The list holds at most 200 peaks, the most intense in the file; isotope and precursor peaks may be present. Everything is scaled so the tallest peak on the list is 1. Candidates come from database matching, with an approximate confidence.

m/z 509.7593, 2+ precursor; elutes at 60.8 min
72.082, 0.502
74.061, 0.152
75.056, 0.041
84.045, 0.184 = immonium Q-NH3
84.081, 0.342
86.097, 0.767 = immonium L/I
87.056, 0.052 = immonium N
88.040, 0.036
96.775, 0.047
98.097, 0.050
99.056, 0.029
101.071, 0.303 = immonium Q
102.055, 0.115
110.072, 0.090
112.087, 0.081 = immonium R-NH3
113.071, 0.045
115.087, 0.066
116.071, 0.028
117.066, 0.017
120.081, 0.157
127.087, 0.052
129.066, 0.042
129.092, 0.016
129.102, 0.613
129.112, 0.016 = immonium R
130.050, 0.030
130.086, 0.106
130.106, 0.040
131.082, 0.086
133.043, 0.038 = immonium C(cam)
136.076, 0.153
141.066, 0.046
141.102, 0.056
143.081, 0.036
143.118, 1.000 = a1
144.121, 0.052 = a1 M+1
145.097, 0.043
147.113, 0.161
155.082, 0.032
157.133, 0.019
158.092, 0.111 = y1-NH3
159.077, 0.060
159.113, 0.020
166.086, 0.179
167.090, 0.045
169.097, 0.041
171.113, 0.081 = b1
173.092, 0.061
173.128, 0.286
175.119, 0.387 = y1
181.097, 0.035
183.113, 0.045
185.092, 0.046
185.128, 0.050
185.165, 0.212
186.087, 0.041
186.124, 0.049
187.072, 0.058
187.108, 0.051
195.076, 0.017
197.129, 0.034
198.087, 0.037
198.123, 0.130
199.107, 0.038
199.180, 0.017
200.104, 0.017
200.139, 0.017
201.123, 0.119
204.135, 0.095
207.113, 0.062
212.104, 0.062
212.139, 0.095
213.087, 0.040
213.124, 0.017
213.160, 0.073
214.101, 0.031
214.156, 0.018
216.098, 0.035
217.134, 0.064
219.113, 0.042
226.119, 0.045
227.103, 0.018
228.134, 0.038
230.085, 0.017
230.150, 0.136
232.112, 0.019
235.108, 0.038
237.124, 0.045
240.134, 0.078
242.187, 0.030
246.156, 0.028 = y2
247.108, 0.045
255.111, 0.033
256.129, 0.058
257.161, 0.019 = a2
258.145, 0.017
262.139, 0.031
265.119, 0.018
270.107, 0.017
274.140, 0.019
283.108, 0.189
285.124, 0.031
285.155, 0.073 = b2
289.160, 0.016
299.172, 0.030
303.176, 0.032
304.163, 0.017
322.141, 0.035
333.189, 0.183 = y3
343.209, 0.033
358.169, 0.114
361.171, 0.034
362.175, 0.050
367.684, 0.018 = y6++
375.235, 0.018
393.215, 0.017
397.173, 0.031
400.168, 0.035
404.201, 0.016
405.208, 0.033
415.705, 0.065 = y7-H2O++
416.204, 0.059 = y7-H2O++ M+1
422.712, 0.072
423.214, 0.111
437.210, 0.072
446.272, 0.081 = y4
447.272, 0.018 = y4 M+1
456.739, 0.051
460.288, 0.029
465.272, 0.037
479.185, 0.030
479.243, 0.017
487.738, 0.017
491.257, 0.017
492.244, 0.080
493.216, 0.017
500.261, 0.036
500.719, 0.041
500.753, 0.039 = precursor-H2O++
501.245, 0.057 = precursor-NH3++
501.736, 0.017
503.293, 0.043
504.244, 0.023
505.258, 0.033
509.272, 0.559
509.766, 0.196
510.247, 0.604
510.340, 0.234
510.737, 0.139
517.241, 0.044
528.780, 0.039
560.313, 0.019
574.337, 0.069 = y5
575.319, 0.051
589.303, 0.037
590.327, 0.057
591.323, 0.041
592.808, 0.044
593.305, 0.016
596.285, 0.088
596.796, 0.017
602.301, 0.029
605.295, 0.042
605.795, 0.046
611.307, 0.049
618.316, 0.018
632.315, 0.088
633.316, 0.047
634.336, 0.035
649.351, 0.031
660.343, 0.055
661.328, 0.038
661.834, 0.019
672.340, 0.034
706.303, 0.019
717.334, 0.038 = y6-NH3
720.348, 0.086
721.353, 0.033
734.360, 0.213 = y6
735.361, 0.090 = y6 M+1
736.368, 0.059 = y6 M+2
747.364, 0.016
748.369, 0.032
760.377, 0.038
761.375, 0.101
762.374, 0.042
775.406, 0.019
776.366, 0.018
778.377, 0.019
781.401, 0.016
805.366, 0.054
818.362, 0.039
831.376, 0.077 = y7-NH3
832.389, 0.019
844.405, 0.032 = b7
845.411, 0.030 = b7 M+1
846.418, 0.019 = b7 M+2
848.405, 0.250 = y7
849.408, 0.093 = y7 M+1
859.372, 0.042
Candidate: [Carbamidomethyl]-LNC[Carbamidomethyl]QISAR
Conf.: fairly high
PTMs: carbamidomethylation on the N-terminus and carbamidomethylation on C3
Formula: C40H71N15O14S
Matched intensity: 30%
Bond coverage: 7 of 7
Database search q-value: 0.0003
Stretches of unproven order: none

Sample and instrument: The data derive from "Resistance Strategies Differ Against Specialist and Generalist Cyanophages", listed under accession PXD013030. Sample details: organism: Synechococcus; treatment: cyanophage infection. The digest was prepared with trypsin. Precursors were fragmented using HCD; instrument: Q Exactive.